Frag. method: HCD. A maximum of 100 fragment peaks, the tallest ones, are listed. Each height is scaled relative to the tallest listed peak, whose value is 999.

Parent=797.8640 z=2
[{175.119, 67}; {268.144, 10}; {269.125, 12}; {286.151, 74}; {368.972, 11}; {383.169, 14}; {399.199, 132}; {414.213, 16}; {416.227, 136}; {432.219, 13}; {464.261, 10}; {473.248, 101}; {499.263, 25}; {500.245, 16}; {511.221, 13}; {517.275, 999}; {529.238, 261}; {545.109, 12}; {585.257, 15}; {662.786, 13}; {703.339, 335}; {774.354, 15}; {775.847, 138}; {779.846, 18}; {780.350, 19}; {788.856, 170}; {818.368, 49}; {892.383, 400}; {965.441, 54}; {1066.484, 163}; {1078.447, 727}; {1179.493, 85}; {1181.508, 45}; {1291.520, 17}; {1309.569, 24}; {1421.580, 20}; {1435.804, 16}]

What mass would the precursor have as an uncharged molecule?
Multiplying (m/z − 1.00728) by 2 gives a neutral mass of 1593.713 Da.

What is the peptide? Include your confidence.
[Acetyl]-SRQDTFDADTPGSR
Reliability: 0.99
Other candidates: -

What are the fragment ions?
175.119 is y1, 416.227 is y4, 517.275 is y5, 703.339 is y7, 818.368 is y8, 965.441 is y9, 1066.484 is y10, 1181.508 is y11, 1309.569 is y12, 286.151 is b2, 414.213 is b3, 529.238 is b4, 892.383 is b7, 1078.447 is b9, 1179.493 is b10, 399.199 is y4-NH3, 499.263 is y5-H2O, 500.245 is y5-NH3, 268.144 is b2-H2O, 269.125 is b2-NH3, 788.856 is precursor-H2O++

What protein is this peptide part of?
Voltage-dependent L-type calcium channel subunit beta-1 (CACNB1, Q02641), residues 495 to 508.

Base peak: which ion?
The m/z 517.275 peak is y5, meaning the last 5 residues (TPGSR), charge 1+.